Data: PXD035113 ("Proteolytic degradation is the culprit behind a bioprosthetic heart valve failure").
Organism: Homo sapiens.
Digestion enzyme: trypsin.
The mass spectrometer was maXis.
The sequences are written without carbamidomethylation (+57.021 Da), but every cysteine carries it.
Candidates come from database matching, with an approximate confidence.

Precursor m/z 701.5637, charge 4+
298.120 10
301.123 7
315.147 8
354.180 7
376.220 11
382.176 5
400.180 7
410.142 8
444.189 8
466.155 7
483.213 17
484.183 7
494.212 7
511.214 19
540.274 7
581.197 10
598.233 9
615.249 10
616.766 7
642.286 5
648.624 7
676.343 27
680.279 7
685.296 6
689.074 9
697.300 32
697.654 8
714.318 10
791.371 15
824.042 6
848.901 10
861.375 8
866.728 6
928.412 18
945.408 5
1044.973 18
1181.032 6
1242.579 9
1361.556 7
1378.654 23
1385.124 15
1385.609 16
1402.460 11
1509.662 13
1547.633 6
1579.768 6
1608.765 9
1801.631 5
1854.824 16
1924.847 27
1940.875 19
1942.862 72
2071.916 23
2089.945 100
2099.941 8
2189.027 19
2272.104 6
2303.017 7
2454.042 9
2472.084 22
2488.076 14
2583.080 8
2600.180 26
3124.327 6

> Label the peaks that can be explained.
376.220,y3 +TQK
676.343,y5 +HY
791.371,y6 +N(deam)
928.412,y7 +H
1378.654,y11
1509.662,y12 +M
1608.765,y13 +V
1942.862,y16 +SCS
2089.945,y17 +F
697.300,y17^3
2189.027,y18 +V
2303.017,y19 +N
315.147,b2 +WQ
444.189,b3 +E
615.249,b5 +GN
714.318,b6 +V
861.375,b7 +F
1924.847,y16-H2O
2071.916,y17-H2O
2472.084,y21-NH3
2600.180,y22-NH3
298.120,b2-NH3
484.183,b4-NH3
598.233,b5-NH3

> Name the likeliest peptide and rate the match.
WQEGNVFSCSVMHEALHN(deam)HYTQK
Est. probability: 0.98
Other contenders: none close

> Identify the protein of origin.
Immunoglobulin heavy constant gamma 4 (IGHG4, P01861), residues 297 to 319.